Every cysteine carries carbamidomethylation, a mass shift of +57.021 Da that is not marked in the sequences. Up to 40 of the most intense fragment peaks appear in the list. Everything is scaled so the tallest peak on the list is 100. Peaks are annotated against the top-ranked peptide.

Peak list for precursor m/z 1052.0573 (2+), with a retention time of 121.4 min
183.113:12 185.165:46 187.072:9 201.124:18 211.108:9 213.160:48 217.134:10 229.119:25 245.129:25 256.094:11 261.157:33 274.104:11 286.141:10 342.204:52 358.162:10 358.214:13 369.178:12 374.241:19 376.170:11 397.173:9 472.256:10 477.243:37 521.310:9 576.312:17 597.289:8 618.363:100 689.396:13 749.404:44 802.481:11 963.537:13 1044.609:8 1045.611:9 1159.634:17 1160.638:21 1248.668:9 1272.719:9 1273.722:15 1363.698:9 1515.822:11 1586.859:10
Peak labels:
| m/z | ion |
|---|---|
| 261.157 | y2 |
| 374.241 | y3 |
| 521.310 | y4 |
| 618.363 | y5 |
| 749.404 | y6 |
| 963.537 | y8 |
| 1248.668 | y11 |
| 1363.698 | y12 |
| 213.160 | b2 |
| 342.204 | b3 |
| 185.165 | a2 |
| 187.072 | int(EG) |
| 201.124 | int(VE-28) |
| 211.108 | int(VE-18) |
| 217.134 | int(PF-28) |
| 229.119 | int(VE) |
| 245.129 | int(PF) |
| 286.141 | int(VEG) |
| 358.162 | int(EVE) |
| 358.214 | int(PFI) |
| 376.170 | int(MPF) |
| 472.256 | int(PFIN) |
Call: LVEVEGLDGDITIMPFINK (tentative) or LVEVEGLDGDITIMPFLNK (tentative)
Precursor neutral mass: 2102.100 Da

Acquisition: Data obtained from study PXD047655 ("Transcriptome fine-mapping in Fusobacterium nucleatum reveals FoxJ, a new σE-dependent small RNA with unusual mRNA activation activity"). The sample was prepared from Fusobacterium nucleatum subsp. nucleatum ATCC 23726. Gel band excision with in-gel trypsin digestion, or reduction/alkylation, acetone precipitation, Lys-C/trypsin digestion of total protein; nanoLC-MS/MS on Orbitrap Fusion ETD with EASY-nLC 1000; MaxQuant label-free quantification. Sample conditions: strain: ATCC 23726; material: cells; genome: NZ_CP028109.1. The proteins had been digested by trypsin. MS instrument: Orbitrap Fusion | fragmentation: HCD.